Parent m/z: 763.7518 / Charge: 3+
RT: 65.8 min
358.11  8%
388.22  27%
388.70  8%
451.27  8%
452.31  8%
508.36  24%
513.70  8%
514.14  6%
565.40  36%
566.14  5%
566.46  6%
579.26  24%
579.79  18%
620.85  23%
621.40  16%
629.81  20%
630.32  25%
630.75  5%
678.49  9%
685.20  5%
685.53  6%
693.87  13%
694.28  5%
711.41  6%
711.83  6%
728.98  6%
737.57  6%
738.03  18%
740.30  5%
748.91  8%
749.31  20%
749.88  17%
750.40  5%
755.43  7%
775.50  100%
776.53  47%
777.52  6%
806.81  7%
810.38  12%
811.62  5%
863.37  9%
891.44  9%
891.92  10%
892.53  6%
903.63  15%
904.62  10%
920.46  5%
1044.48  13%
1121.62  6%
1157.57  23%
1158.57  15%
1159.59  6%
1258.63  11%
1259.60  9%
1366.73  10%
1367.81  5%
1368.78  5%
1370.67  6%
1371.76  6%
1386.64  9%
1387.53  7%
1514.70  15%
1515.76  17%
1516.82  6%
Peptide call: [TMTpro]-STGPYSM[Oxidation]ITQQPLGGK[TMTpro]
Estimated confidence: secure
Modifications: a TMTpro tag on the N-terminus, oxidation on M7 and a TMTpro tag on K16 | Chemical formula: C88[13C]14H167N21[15N]4O31S | Bond coverage: 10 of 15 | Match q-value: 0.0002 | Protein match: DNA-directed RNA polymerase subunit beta (rpoB, A0A291QE99) | Observed mass: 2288.234 Da
Fragment assignments: y1 (451.27), y2 (508.36), y3 (565.40), y4 (678.49), y5 (775.50), y5++ (388.22), y6 (903.63), y11++ (740.30), b5 (810.38), b7 (1044.48), b8 (1157.57), b8++ (579.26), b9 (1258.63), b9++ (629.81), b10 (1386.64), b10++ (693.87), b11 (1514.70), b13++ (863.37), b14++ (891.92), b9-H2O++ (620.85), b10-H2O (1368.78), b11-H2O++ (748.91), y5 isotope (776.53), y6 isotope (904.62), b8 isotope (1158.57), b9 isotope (1259.60), b10 isotope (1387.53), b11 isotope (1515.76)

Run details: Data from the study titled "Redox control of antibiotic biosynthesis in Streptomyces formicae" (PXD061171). The sample derives from Streptomyces formicae. Sample conditions: material: whole-cell biomass; medium: SFM agar; time: 5 days growth. The digest was prepared with trypsin. Tandem mass spectra were obtained on Orbitrap Eclipse by means of CID fragmentation. Fragments were measured at unit resolution, so match them within 0.5 m/z.